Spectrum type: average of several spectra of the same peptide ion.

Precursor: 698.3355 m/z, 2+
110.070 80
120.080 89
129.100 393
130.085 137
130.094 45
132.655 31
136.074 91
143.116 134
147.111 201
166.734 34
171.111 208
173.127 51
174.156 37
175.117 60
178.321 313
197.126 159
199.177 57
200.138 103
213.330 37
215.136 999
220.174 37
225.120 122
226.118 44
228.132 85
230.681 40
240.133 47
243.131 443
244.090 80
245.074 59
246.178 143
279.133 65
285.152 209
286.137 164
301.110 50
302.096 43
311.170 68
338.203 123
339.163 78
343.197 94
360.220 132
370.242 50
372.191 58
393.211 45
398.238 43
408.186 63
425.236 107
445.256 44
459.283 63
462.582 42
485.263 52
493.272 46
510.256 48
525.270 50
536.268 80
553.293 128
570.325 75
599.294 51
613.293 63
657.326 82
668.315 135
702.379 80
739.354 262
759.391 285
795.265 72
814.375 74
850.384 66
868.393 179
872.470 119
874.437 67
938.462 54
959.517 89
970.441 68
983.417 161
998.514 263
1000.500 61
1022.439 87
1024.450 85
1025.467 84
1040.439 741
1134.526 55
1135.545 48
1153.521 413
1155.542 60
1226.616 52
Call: EILGDEADQY(ox)VK
Match confidence: 99%
Modified residues: oxidation on Y10
Formula: C60H94N14O24
Monoisotopic mass: 1394.6565 Da
Explained intensity: 56%
Bond coverage: 10 of 11
Protein: Isoleucine--tRNA ligase (ileS, P00956)
Order not fixed by the main ion series: E1-I2
Peak labels:
- 129.100: y1-H2O+
- 130.085: y1-NH3+
- 136.074: Imm-Y
- 143.116: internal LG-CO
- 147.111: y1+
- 171.111: internal LG
- 215.136: a2+
- 225.120: b2-H2O+
- 243.131: b2+
- 244.090: internal DQ
- 245.074: internal DE
- 246.178: y2+
- 279.133: internal Y(ox)V
- 286.137: internal LGD
- 302.096: internal GDE
- 338.203: b3-H2O+
- 425.236: y3+
- 536.268: y4-NH3+
- 553.293: y4+
- 668.315: y5+
- 739.354: y6+
- 850.384: y7-H2O+
- 868.393: y7+
- 983.417: y8+
- 1022.439: y9-H2O+
- 1040.439: y9+
- 1153.521: y10+

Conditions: Origin (species): Escherichia coli. Spectra were acquired by HCD fragmentation.